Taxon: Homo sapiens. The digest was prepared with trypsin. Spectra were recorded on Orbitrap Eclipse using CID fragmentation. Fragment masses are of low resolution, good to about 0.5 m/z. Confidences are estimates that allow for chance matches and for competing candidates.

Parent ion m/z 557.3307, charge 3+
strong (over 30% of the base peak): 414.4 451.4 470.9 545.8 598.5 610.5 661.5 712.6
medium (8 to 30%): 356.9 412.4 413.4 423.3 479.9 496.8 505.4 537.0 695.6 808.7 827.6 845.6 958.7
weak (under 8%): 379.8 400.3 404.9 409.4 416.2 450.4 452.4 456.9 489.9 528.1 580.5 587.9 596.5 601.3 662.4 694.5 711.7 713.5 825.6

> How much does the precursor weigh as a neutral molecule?
With 1.00728 as the proton mass, (m/z − 1.00728) × 3 = 1668.970 Da.

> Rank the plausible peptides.
[TMTpro]-ELNPSLNFK[TMTpro]
Confidence: 0.99

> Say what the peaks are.
356.9 -> y3++; 379.8 -> b4++; 413.4 -> y4++; 414.4 -> b5-H2O++; 423.3 -> b5++; 451.4 -> y1; 452.4 -> y1 13C; 456.9 -> y5++; 470.9 -> b6-H2O++; 479.9 -> b6++; 505.4 -> y6++; 528.1 -> b7-H2O++; 537.0 -> b7++; 580.5 -> y2-H2O; 598.5 -> y2; 610.5 -> b8++; 661.5 -> b3; 662.4 -> b3 13C; 694.5 -> y3-H2O; 695.6 -> y3-NH3; 712.6 -> y3; 713.5 -> y3 13C; 808.7 -> y4-NH3; 825.6 -> y4; 827.6 -> b5-H2O; 845.6 -> b5; 958.7 -> b6

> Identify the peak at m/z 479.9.
The signal at m/z 479.9 corresponds to b6++, namely the first 6 residues (ELNPSL), charge 2+.

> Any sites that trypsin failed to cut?
None.

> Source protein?
CCR4-NOT transcription complex subunit 1 (CNOT1, A5YKK6), residues 347 to 355.